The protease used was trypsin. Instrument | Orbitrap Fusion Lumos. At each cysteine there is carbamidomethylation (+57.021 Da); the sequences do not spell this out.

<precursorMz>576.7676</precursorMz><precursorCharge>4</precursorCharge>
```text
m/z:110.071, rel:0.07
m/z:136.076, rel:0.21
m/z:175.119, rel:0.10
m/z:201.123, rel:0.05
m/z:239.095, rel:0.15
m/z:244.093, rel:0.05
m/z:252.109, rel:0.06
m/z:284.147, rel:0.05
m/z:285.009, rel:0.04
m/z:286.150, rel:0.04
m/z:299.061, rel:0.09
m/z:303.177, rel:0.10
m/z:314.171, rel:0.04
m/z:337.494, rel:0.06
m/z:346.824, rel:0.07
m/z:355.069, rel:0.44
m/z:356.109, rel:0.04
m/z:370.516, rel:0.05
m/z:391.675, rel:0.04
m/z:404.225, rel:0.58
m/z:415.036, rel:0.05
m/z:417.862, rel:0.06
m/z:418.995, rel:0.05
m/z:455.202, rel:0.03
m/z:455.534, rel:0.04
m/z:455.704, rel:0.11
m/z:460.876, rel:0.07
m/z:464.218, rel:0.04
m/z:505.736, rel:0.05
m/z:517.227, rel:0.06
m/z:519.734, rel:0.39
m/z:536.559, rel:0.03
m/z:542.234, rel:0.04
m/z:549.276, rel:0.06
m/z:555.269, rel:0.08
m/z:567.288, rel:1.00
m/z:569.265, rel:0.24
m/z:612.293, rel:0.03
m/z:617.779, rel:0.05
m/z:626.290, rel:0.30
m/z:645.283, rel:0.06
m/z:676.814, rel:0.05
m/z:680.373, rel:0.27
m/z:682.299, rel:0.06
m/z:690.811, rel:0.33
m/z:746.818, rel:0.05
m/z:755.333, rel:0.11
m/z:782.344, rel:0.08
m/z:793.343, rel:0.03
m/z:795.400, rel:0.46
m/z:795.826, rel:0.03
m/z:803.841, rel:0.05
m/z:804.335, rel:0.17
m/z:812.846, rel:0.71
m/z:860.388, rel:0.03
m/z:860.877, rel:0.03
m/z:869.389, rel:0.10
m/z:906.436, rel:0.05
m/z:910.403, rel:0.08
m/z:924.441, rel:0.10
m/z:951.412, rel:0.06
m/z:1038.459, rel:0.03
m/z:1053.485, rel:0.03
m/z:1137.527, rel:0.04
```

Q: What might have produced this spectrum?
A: {"HNQHQHQQVNEEDLYTQR": "99%"}

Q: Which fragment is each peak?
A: 110.071 -> H immonium; 136.076 -> Y immonium; 175.119 -> y1; 244.093 -> NE internal; 252.109 -> b2; 284.147 -> y4^2+; 286.150 -> y2-17; 303.177 -> y2; 346.824 -> b8^3+; 391.675 -> b6^2+; 404.225 -> y3; 417.862 -> b10^3+; 455.704 -> b7^2+; 460.876 -> b11^3+; 517.227 -> b4; 519.734 -> b8^2+; 542.234 -> b13^3+; 549.276 -> y4-18; 567.288 -> y4; 569.265 -> b9^2+; 617.779 -> b10-17^2+; 626.290 -> b10^2+; 645.283 -> b5; 680.373 -> y5; 682.299 -> b11-17^2+; 690.811 -> b11^2+; 746.818 -> b12-17^2+; 755.333 -> b12^2+; 782.344 -> b6; 795.400 -> y6; 803.841 -> b13-18^2+; 804.335 -> b13-17^2+; 812.846 -> b13^2+; 860.388 -> b14-18^2+; 860.877 -> b14-17^2+; 869.389 -> b14^2+; 906.436 -> y7-18; 910.403 -> b7; 924.441 -> y7; 1038.459 -> b8; 1053.485 -> y8; 1137.527 -> b9

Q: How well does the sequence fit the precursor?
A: The theoretical m/z is 576.7680, which gives an error of -0.6 ppm.

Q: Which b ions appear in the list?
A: b2, b4, b5, b6, b7, b8, b9, b10, b11, b12, b13 and b14.

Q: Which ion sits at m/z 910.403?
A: Peak m/z 910.403 -> b7: the first 7 residues (HNQHQHQ), charge 1+.